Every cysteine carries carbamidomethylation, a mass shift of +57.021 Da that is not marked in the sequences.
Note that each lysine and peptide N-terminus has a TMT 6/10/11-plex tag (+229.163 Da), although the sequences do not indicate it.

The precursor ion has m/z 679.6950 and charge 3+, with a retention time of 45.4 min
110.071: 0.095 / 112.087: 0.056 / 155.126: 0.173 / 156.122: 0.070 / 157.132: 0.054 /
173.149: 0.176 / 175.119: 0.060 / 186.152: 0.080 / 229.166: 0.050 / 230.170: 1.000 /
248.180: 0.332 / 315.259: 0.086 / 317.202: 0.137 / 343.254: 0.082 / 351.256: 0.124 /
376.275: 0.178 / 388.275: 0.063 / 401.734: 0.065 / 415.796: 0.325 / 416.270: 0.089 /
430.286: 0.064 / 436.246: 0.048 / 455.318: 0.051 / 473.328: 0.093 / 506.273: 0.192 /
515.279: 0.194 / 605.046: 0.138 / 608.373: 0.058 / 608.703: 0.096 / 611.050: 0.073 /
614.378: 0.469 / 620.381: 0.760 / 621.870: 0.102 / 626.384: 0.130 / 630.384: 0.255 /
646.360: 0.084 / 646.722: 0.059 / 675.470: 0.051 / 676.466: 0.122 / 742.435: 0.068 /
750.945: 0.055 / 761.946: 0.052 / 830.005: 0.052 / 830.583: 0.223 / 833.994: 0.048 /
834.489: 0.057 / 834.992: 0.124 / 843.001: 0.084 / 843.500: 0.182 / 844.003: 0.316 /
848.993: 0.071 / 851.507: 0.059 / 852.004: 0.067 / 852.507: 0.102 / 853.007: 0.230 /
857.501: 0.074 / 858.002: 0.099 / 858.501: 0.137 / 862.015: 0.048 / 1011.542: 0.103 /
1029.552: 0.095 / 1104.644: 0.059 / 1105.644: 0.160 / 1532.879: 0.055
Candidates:
  ISSERS(ph)GT(ph)PKK, 90%
Modifications: phosphorylation on S6 and phosphorylation on T8
Molecular formula: C73[13C]12H150N19[15N]3O30P2
Mass error: -2.2 ppm
Explained intensity: 25%
Backbone bonds with an ion: 6 of 10
Species: Homo sapiens
Observed mass: 2036.063 Da
Matched peaks: 112.087 [imm(R-NH3)]; 230.170 [whole tag]; 315.259 [a1]; 343.254 [b1]; 376.275 [y1]; 401.734 [b5++]; 415.796 [y3++]; 430.286 [b2]; 436.246 [b6-H3PO4++]; 646.360 [b4]; 830.583 [y3]

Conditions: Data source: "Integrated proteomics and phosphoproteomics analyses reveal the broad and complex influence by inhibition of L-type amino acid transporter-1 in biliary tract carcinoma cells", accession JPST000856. Material from Homo sapiens was analysed. Recorded for this sample: strain: HuCCT1; material: biliary tract cancer cells; extract: IMAC phosphopeptide enrichment. Peptides were generated by digestion with trypsin. The measurements were made on Q Exactive.